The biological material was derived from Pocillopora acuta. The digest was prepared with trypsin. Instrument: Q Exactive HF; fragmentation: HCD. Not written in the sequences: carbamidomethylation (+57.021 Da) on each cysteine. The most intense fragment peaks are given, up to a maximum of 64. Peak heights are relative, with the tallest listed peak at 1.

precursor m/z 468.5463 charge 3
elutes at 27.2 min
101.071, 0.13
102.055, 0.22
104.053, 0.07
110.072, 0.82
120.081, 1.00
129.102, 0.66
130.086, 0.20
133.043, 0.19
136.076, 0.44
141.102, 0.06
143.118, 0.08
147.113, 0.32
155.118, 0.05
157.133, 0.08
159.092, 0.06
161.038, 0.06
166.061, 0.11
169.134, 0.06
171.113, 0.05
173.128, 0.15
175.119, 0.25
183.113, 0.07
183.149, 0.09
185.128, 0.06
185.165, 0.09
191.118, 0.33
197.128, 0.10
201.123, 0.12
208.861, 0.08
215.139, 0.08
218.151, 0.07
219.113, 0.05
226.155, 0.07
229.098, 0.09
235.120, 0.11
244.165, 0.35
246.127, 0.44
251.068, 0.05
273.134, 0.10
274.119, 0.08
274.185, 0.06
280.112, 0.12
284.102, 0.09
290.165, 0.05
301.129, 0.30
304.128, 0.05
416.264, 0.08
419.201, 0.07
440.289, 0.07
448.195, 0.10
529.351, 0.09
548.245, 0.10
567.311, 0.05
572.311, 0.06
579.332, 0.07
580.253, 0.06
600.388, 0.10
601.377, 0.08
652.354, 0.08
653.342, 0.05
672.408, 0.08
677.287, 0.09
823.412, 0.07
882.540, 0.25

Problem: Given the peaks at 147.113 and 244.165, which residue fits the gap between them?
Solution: With a residue mass of 97.053, proline (P) matches the gap of 97.052.

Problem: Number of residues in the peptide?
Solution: Peptide length = 11 residues.

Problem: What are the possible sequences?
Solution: {"CICFMDHPVPK": "99%"}

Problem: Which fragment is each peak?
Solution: 104.053 M immonium | 110.072 H immonium | 120.081 F immonium | 129.102 y1-H2O | 130.086 y1-NH3 | 133.043 a1 | 147.113 y1 | 226.155 y2-H2O | 244.165 y2 | 246.127 a2 | 274.119 b2 | 440.289 y4 | 823.412 y7

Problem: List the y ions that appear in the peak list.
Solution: y1, y2, y4 and y7.

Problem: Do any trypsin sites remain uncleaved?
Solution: Zero.